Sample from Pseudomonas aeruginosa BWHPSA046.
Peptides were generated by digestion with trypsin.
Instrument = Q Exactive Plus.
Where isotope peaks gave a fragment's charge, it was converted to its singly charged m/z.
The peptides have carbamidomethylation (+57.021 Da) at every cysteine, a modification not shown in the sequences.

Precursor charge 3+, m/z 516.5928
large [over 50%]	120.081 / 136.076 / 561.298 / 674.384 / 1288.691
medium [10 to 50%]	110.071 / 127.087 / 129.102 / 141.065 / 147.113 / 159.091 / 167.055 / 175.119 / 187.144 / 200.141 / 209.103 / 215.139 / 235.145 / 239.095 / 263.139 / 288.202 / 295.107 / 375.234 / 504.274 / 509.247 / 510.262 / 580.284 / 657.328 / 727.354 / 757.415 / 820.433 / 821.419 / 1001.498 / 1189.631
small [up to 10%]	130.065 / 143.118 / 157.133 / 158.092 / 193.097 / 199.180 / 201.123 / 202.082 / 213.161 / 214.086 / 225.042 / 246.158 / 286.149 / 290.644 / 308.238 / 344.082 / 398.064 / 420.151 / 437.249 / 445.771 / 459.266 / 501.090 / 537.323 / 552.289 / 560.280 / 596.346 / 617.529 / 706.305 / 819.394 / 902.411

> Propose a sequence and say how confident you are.
AHSNVAFM[Oxidation]LGESLR
Probability correct: 0.99

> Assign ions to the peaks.
561.298 is y5; 120.081 is Imm-F; 674.384 is y6; 175.119 is y1; 580.284 is b6; 727.354 is b7; 288.202 is y2; 110.071 is Imm-H; 509.247 is b5; 821.419 is y7; 209.103 is b2; 375.234 is y3; 757.415 is y7-CH4SO; 504.274 is y4; 290.644 is b6(2+); 201.123 is SL internal; 158.092 is y1-NH3; 202.082 is SN internal; 552.289 is a6

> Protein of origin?
Fatty acid cis/trans isomerase (CTI) (TUEID40_00698, A0A5E5QVP5), residues 657 to 670 (other genes whose proteins hold it: 11).

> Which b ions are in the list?
b2, b5, b6 and b7.